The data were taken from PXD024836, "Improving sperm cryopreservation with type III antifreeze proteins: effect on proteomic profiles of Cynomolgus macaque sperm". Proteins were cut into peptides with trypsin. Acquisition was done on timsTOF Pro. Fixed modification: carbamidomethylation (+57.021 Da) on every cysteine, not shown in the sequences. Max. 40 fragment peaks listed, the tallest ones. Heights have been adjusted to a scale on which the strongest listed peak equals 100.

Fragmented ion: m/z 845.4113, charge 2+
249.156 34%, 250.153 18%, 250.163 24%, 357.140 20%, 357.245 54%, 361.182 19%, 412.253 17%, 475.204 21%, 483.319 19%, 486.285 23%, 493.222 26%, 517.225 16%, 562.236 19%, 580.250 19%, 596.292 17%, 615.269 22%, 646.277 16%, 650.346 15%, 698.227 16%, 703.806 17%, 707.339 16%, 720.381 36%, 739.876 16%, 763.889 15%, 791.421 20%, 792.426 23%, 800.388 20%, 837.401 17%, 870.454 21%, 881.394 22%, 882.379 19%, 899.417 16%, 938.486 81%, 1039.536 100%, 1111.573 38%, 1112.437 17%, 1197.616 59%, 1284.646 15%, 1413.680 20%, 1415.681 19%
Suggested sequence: YLESSATFAAYEPLK [99%]
Calculated mass: 1688.8298 Da; Precursor error: -12.8 ppm; Matched intensity: 58%; Cleavages seen: 11 of 14; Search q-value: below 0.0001; Measured neutral mass: 1688.808 Da
Peak annotations:
- y3, 357.245
- y4, 486.285
- y6, 720.381
- y7, 791.421
- y8, 938.486
- y9, 1039.536
- y11, 1197.616
- y12, 1284.646
- y13, 1413.680
- y13²⁺, 707.339
- y14²⁺, 763.889
- b4, 493.222
- b5, 580.250
- b8, 899.417
- b4-H2O, 475.204
- b5-H2O, 562.236
- b8-H2O, 881.394
- a2, 249.156